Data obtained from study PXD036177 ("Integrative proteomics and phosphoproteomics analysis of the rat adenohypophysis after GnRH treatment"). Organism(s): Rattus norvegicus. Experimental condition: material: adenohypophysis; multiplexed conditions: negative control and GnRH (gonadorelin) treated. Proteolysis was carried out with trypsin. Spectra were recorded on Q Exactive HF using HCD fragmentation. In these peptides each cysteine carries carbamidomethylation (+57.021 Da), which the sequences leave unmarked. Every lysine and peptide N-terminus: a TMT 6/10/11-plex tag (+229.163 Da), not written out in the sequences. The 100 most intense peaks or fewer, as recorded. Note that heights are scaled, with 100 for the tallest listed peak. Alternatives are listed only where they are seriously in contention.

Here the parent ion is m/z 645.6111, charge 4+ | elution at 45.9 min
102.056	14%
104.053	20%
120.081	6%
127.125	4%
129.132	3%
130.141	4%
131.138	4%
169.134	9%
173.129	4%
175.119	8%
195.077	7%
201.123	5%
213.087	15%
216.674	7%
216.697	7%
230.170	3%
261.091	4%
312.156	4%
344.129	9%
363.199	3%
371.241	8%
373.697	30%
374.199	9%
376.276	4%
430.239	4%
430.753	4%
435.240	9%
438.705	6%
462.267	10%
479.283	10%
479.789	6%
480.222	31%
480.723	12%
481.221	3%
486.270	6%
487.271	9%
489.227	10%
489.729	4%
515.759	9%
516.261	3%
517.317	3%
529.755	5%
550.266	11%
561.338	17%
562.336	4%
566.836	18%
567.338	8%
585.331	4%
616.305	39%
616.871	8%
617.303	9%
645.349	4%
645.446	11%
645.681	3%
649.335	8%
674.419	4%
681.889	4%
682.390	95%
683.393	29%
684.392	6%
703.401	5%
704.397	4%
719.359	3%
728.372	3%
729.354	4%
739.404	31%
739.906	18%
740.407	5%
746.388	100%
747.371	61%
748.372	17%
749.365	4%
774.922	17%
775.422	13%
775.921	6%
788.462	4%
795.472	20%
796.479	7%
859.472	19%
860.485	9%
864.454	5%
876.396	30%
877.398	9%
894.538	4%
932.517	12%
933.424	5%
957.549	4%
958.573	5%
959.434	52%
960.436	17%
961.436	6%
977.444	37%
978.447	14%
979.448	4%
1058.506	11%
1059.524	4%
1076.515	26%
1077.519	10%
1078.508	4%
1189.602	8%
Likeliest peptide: KTESIDVMDAVGSNIVVSTR - 90%
Molecular formula: C104[13C]8H193N27[15N]2O37S
Monoisotopic mass: 2578.4042 Da
Precursor error: +4.3 ppm
Bonds covered: 11 of 19
Neutral mass: 2578.415 Da
Order not fixed by the main ion series: K1-D6, V7-M8, G12-S13, S18-T19
Labelled peaks:
imm. E	102.06
imm. M	104.05
tag reporter	127.13
tag reporter	129.13
tag reporter	130.14
tag reporter	131.14
y1+	175.12
whole tag	230.17
y3+	363.20
y4+	462.27
y5+	561.34
y5+ 13C	562.34
b6++	566.84
b6++ 13C	567.34
y6+	674.42
b8++	681.89
b9++	739.40
b9++ 13C	739.91
b9++ 13C2	740.41
b10++	774.92
b10++ 13C	775.42
b10++ 13C2	775.92
y7+	788.46
y9+	932.52
Likely interfering peptide: GAEEMETVIPVDIM(ox)R [z=3] - y3+ 435.24, b3+ 487.27, y4+ 550.27, y5+ 649.34, y6+ 746.39, y7+ 859.47, b6+ 876.40, b7+ 977.44, b8+ 1076.52, b9+ 1189.60